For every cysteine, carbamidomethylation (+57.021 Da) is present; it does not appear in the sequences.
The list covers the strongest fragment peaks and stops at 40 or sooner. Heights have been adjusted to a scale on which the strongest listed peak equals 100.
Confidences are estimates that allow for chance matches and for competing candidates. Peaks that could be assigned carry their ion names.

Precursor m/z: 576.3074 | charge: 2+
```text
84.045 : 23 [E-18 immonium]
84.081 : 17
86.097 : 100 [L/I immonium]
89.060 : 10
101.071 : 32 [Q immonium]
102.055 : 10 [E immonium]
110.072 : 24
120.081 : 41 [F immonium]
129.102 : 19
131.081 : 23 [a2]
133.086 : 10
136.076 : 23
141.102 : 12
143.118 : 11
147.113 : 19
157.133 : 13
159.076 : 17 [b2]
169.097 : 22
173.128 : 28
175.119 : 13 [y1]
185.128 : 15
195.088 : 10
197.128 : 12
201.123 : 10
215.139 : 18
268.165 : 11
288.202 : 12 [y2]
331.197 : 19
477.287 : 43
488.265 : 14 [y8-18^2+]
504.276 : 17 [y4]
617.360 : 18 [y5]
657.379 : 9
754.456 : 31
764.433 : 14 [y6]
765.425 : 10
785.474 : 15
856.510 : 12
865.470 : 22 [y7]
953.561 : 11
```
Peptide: SAQTFLSEIR, 0.99
Modifications: none
Molecular formula: C50H82N14O17
Mass error: +1.7 ppm
Bonds covered: 7 of 9
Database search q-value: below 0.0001
Neutral mass: 1150.600 Da

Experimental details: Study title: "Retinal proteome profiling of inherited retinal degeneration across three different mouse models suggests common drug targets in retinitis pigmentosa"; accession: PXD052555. The sample analysed here came from Mus musculus. Frozen retinas ground in liquid nitrogen, lysed in SDC buffer, reduced with TCEP, alkylated with chloroacetamide, digested with Lys-C and trypsin, desalted on C18; label-free DDA LC-MS/MS on Q Exactive, MaxQuant/MaxLFQ quantification. Conditions of this sample: material: retina; genotype: wild type; health: healthy; time: postnatal day 38; setting: dark rearing to postnatal day 28, then cyclic light rearing for 9 days; sex: female. Proteins were cut into peptides with trypsin. Tandem mass spectra were obtained on Q Exactive by means of HCD fragmentation.